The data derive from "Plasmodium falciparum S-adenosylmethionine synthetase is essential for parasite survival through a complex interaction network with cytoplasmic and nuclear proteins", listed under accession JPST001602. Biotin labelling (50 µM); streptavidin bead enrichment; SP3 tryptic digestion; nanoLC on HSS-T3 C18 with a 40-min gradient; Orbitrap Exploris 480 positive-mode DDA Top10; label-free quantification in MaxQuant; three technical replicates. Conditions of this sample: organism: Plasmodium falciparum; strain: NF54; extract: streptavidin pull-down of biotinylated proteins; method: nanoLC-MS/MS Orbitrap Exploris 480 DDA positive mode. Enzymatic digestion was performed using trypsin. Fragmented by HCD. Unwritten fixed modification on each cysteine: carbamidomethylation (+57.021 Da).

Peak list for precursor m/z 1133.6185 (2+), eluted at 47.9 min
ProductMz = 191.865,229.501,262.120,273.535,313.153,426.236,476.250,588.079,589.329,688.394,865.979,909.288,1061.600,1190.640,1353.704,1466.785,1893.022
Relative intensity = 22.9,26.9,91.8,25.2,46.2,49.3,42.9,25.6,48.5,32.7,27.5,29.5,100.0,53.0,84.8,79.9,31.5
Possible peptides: {"FNIPTNILYEPIYVLSGGQK": 0.90}
Modifications: none | Formula: C107H164N24O30 | Theoretical neutral mass: 2265.2045 Da | Precursor error: +7.9 ppm | Matched intensity: 77% | Bond coverage: 8 of 19 | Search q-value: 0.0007 | Observed mass: 2265.222 Da | Stretches of unproven order: F1-N2, I3-I7, P11-Y13, S16-K20
Fragment ions: y5 at 476.250; y6 at 589.329; y7 at 688.394; y10 at 1061.600; y11 at 1190.640; y12 at 1353.704; y13 at 1466.785; b2 at 262.120; int. PTN at 313.153; int. NIPT at 426.236